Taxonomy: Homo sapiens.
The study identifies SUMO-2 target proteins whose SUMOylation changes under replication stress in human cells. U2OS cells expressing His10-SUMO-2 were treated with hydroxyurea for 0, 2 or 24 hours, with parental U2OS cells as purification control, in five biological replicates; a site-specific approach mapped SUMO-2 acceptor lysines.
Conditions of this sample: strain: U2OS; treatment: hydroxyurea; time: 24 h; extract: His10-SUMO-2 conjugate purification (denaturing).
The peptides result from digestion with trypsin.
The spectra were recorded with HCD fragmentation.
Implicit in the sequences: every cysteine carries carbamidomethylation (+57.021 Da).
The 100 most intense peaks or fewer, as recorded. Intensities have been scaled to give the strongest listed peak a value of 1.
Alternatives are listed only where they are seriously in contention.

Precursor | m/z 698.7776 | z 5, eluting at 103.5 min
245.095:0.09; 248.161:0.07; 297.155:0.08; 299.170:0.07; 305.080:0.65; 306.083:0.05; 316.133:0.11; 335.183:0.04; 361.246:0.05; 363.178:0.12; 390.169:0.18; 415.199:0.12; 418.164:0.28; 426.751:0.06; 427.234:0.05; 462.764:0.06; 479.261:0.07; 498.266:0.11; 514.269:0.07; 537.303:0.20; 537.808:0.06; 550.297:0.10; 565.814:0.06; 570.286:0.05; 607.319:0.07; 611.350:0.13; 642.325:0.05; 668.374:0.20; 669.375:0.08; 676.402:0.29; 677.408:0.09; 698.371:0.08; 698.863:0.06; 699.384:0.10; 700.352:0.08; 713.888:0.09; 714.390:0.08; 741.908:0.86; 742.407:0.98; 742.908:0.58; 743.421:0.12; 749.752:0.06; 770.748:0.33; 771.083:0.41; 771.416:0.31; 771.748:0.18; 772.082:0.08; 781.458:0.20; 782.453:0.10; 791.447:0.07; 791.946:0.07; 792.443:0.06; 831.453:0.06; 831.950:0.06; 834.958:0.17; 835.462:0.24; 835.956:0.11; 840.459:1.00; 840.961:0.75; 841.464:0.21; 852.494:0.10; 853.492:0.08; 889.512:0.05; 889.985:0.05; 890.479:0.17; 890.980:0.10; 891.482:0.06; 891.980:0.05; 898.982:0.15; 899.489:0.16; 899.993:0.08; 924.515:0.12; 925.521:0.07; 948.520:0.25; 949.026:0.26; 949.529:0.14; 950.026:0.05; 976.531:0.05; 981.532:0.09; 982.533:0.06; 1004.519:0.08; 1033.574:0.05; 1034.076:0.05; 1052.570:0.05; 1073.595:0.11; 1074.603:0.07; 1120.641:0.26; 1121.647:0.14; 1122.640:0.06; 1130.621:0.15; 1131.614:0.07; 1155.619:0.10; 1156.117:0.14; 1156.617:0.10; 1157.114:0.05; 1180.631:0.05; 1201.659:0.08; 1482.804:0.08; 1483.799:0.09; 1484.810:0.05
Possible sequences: {"AQVQALGLAEAQPM[Oxidation]AVVQSVPGAHPVPVYAFSIK": "very strong"}
Chemical formula: C159H253N41O45S | Protein's organism: Homo sapiens | Measured neutral mass: 3488.852 Da
Peak labels: {"297.155": "internal-AQP", "299.170": "b3", "316.133": "internal-PM[Oxidation]A", "363.178": "internal-PGAH", "415.199": "internal-PM[Oxidation]AV", "427.234": "b4", "462.764": "y8^2", "498.266": "b5", "514.269": "internal-PM[Oxidation]AVV", "611.350": "b6", "642.325": "internal-PM[Oxidation]AVVQ", "668.374": "b7", "669.375": "b7 iso1", "741.908": "y14^2", "742.407": "y14^2 iso1", "742.908": "y14^2 iso2", "770.748": "y22^3", "771.083": "y22^3 iso1", "771.416": "y22^3 iso2", "771.748": "y22^3 iso3", "781.458": "b8", "791.447": "y15^2", "791.946": "y15^2 iso1", "792.443": "y15^2 iso2", "834.958": "y16^2", "835.462": "b9-NH3", "852.494": "b9", "853.492": "b9 iso1", "889.985": "y17-H2O^2", "890.479": "y17-NH3^2", "890.980": "y17-NH3^2 iso1", "891.482": "y17-NH3^2 iso2", "891.980": "y17-NH3^2 iso3", "898.982": "y17^2", "899.489": "y17^2 iso1", "899.993": "y17^2 iso2", "924.515": "y8", "925.521": "y8 iso1", "948.520": "y18^2", "949.026": "y18^2 iso1", "949.529": "y18^2 iso2", "950.026": "y18^2 iso3", "981.532": "b10", "982.533": "b10 iso1", "1033.574": "y20^2", "1034.076": "y20^2 iso1", "1052.570": "b11", "1120.641": "y10", "1121.647": "y10 iso1", "1155.619": "y22^2", "1156.117": "y22^2 iso1", "1156.617": "y22^2 iso2", "1157.114": "y22^2 iso3", "1180.631": "b12", "1482.804": "y14", "1483.799": "y14 iso1", "1484.810": "y14 iso2"}